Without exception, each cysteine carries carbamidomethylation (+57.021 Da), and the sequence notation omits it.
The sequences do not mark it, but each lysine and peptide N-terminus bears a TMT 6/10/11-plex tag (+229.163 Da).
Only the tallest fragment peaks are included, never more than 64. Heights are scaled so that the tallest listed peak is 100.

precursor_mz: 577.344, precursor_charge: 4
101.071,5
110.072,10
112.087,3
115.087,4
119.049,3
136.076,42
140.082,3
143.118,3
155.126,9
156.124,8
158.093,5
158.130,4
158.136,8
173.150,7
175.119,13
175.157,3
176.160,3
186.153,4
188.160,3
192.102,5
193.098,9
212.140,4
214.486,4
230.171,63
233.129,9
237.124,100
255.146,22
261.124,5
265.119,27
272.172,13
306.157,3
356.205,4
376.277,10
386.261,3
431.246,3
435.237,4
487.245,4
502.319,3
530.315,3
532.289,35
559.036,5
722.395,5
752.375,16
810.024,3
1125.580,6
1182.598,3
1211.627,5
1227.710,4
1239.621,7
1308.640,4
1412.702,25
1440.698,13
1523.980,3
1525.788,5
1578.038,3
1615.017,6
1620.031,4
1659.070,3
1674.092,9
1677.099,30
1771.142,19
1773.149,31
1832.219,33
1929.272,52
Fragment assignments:
y1: 175.119
y8: 722.395
b3: 431.246
b4: 530.315
b9: 1227.710
y1-NH3: 158.093
y4-H2O: 356.205
a4: 502.319
imm. R-NH3: 112.087
cleaved tag: 230.171
Peptide call: SGGVPGAKDKPPPGAGAR (confidence 0.90)
Intensity explained: 14%
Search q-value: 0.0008
Organism: Homo sapiens
Observed mass: 2305.347 Da
Order not fixed by the main ion series: S1-G3, P5-D9, P11-A17

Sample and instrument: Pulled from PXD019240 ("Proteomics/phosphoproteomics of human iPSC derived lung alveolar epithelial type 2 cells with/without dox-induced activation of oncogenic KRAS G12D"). The sample comes from Homo sapiens. Cleaved with trypsin. Spectra were acquired on Q Exactive HF-X. Peaks come from MaxQuant's processed lists, in which most multiply charged fragments are given as 1+.